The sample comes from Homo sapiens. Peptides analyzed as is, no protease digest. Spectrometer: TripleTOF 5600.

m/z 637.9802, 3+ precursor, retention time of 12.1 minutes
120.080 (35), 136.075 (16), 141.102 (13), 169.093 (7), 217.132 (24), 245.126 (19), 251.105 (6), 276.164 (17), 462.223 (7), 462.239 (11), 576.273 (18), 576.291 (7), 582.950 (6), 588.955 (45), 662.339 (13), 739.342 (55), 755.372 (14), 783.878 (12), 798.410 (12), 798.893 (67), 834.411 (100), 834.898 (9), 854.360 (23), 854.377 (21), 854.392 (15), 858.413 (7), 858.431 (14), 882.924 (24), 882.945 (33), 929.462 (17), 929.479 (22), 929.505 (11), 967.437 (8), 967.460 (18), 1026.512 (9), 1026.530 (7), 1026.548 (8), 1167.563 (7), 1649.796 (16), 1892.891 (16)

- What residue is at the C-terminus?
  Threonine, symbol T.

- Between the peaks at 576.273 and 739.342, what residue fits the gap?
  The gap is 163.069, which matches tyrosine (Y), residue mass 163.063.

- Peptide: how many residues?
  It has 17 residues.

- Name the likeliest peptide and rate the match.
  1. FPASADRTVIDYNGERT | 99%

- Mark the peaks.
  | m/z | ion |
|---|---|
| 276.164 | y2 |
| 462.223 | y4 |
| 576.273 | y5 |
| 739.342 | y6 |
| 854.360 | y7 |
| 967.437 | y8 |
| 1167.563 | y10 |
| 662.339 | y11 2+ |
| 755.372 | y13 2+ |
| 798.893 | y14 2+ |
| 834.411 | y15 2+ |
| 882.924 | y16 2+ |
| 588.955 | y16 3+ |
| 245.126 | b2 |
| 1649.796 | y15-H2O |
| 217.132 | a2 |
| 141.102 | int PA-CO |
| 169.093 | int PA |
| 120.080 | imm(F) |
| 136.075 | imm(Y) |